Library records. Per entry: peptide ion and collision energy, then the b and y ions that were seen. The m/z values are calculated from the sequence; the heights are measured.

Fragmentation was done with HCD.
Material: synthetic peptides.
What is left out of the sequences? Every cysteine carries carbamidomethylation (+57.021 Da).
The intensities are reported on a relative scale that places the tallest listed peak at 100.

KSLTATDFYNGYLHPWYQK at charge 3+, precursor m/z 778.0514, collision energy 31
147.113 18 y1
216.134 8 b2
275.171 10 y2
329.218 7 b3
361.187 1 y5++
429.716 9 y6++
430.266 2 b4
438.235 24 y3
486.259 1 y7++
501.303 7 b5
567.790 1 y8++
571.280 4 b10++
596.301 1 y9++
599.791 9 b11++
602.351 5 b6
624.314 15 y4
653.322 4 y10++
717.378 19 b7
721.367 100 y5
734.854 4 y11++
806.394 7 b14++
808.388 5 y12++
858.426 21 y6
864.446 22 b8
865.902 3 y13++
916.426 7 y14++
947.960 3 b16++
951.944 5 y15++
971.510 14 y7
1002.468 7 y16++
1027.510 10 b9
1029.491 8 b17++
1093.521 4 b18++
1102.526 6 y18++
1134.573 5 y8
1191.595 11 y9
1198.574 9 b11
1305.637 9 y10
1361.637 5 b12
1468.701 4 y11
1474.721 6 b13

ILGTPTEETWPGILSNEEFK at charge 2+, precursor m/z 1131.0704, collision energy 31
227.175 17 b2
284.197 8 b3
294.181 11 y2
753.341 17 y6
866.425 21 y7
1036.531 14 y9
1133.584 100 y10
1319.663 16 y11
1420.711 8 y12
1678.796 7 y14

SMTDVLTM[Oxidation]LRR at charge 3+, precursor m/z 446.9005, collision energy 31
175.119 14 y1
219.080 17 b2
320.127 3 b3
346.697 5 y5++
403.239 12 y6++
452.773 35 y7++
510.287 28 y8++
560.811 100 y9++
626.331 5 y10++

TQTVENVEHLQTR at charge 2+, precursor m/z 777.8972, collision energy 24
230.114 85 b2
276.167 24 y2
331.161 40 b3
404.225 40 y3
517.309 32 y4
612.820 12 y10++
654.368 53 y5
663.344 100 y11++
727.373 13 y12++
772.384 23 b7
783.411 65 y6
882.479 34 y7
996.522 60 y8
1038.485 20 b9
1125.565 86 y9
1151.569 24 b10
1224.633 28 y10
1279.628 18 b11
1325.681 61 y11

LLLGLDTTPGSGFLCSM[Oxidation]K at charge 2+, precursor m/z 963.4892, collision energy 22
147.113 1 y1
227.175 9 b2
294.148 1 y2
340.259 4 b3
381.180 5 y3
397.281 11 b4
510.365 10 b5
541.211 7 y4
550.249 1 y10++
625.392 10 b6
654.295 4 y5
708.810 1 y13++
726.440 8 b7
793.863 11 y15++
801.363 2 y6
827.487 23 b8
850.405 34 y16++
858.385 5 y7
906.947 3 y17++
924.540 1 b9
981.562 1 b10
1002.438 3 y9
1068.594 2 b11
1099.491 100 y10
1125.615 1 b12
1200.539 18 y11
1272.683 2 b13
1301.586 13 y12
1385.767 3 b14
1416.613 22 y13
1529.697 4 y14
1545.798 2 b15
1586.719 7 y15
1699.803 2 y16
1779.866 1 b17

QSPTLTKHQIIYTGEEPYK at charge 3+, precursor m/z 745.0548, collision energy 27
147.113 7 y1
216.098 15 b2
407.229 16 y3
412.195 1 y7++
447.246 3 b8++
536.271 5 y4
567.817 3 b10++
705.891 2 b12++
722.336 11 y6
739.370 100 y12++
823.383 17 y7
853.941 9 y14++
910.483 5 y15++
961.007 5 y16++
986.447 28 y8
1009.533 53 y17++
1053.049 7 y18++
1099.531 21 y9
1212.615 10 y10
1340.673 5 y11
1477.732 5 y12

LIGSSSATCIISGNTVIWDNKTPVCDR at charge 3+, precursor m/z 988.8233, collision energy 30
175.119 12 y1
227.175 17 b2
284.197 7 b3
290.146 1 y2
371.229 1 b4
450.177 4 y3
495.245 1 y8++
552.759 1 y9++
616.330 3 b7
645.798 5 y10++
646.298 37 y5
702.340 5 y11++
717.378 1 b8
747.345 17 y6
751.875 1 y12++
802.398 1 y13++
859.420 6 y14++
875.440 5 y7
877.408 3 b9
887.931 10 y15++
931.447 24 y16++
987.989 27 y17++
989.483 100 y8
990.492 11 b10
1044.531 14 y18++
1103.577 2 b11
1104.510 11 y9
1124.546 12 y19++
1175.070 19 y20++
1210.589 8 y21++
1254.104 7 y22++
1290.590 19 y10
1297.620 7 y23++
1341.136 3 y24++
1369.647 15 y25++
1403.674 12 y11
1502.742 3 y12
1603.790 3 y13
1861.886 1 y16

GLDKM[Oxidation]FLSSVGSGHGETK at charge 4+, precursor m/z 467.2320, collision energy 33
147.113 21 y1
171.113 13 b2
248.160 36 y2
281.139 2 b5++
286.140 8 b3
286.145 8 y5++
314.656 6 y6++
349.168 1 y11+++
354.673 2 b6++
358.172 13 y7++
377.203 2 y3
386.683 54 y8++
411.215 3 b7++
414.235 13 b4
434.225 25 y4
436.217 43 y9++
454.731 2 b8++
479.733 16 y10++
523.249 27 y11++
561.270 15 b5
565.938 5 y16+++
571.283 13 y5
579.791 2 y12++
628.305 21 y6
653.325 2 y13++
708.339 52 b6
715.337 22 y7
726.843 2 y14++
772.358 100 y8
821.423 6 b7
871.427 17 y9
958.459 4 y10
1045.491 2 y11

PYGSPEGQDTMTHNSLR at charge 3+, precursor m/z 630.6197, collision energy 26
175.119 3 y1
261.123 23 b2
288.203 1 y2
313.672 4 y5++
318.145 8 b3
364.196 4 y6++
375.235 3 y3
405.177 20 b4
429.716 1 y7++
480.240 9 y8++
489.278 6 y4
537.753 2 y9++
601.783 1 y10++
626.337 10 y5
630.294 44 y11++
688.294 1 b7
694.815 3 y12++
701.291 1 b13++
727.385 11 y6
743.341 100 y13++
758.312 1 b14++
786.857 13 y14++
815.368 97 y15++
816.352 17 b8
858.425 6 y7
896.900 43 y16++
931.379 4 b9
959.473 6 y8
1032.427 2 b10
1074.500 6 y9
1202.558 1 y10
1259.580 3 y11
1388.622 1 y12

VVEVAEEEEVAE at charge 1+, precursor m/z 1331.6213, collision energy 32
148.060 3 y1
199.144 39 b2
219.098 4 y2
328.187 100 b3
427.255 33 b4
498.292 30 b5
627.335 29 b6
756.377 22 b7
885.420 22 b8
1014.463 9 b9

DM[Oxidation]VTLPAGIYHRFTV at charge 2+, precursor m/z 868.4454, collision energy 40
110.071 8 imm H
219.134 1 y2
263.070 100 b2
362.138 19 b3
463.186 14 b4
468.259 1 y7++
496.769 1 y8++
522.303 9 y4
532.288 2 y9++
580.814 4 y10++
659.362 10 y5
822.426 10 y6
935.510 2 y7
992.531 9 y8
1063.568 7 y9
1160.621 63 y10
1273.705 7 y11
1374.753 6 y12